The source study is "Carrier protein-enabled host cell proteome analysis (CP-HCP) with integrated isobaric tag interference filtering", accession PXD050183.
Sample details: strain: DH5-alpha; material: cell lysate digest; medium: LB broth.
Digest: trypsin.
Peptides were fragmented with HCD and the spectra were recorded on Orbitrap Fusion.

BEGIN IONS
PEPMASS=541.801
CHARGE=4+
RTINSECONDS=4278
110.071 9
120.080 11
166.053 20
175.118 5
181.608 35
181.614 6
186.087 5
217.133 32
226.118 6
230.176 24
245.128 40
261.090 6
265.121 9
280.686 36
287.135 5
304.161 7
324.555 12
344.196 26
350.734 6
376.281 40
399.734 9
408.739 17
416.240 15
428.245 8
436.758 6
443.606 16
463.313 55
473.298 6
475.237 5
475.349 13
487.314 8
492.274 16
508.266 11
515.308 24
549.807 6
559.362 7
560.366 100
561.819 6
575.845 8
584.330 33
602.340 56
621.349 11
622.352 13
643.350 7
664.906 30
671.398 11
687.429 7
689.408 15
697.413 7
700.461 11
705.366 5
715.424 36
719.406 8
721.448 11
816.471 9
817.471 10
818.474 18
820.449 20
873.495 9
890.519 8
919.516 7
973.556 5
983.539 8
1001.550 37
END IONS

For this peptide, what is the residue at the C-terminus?
Lysine [K].

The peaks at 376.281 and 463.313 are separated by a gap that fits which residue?
The interval measures 87.032 and matches serine (S), residue mass 87.032.

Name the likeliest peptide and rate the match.
[+229.1629]-GEVSLTGQPFVMEPSK[+229.1629] (99%)

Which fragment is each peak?
120.080 [imm F]; 226.118 [int. QP]; 261.090 [int. ME]; 280.686 [y3²⁺]; 376.281 [y1]; 416.240 [b2]; 463.313 [y2]; 487.314 [a3]; 515.308 [b3]; 560.366 [y3]; 584.330 [b4-H2O]; 602.340 [b4]; 671.398 [y4-H2O]; 687.429 [a5]; 689.408 [y4]; 697.413 [b5-H2O]; 715.424 [b5]; 816.471 [b6]; 820.449 [y5]; 873.495 [b7]; 919.516 [y6]; 973.556 [a8]; 983.539 [b8-H2O]; 1001.550 [b8]

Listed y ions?
y1, y2, y3, y4, y5 and y6.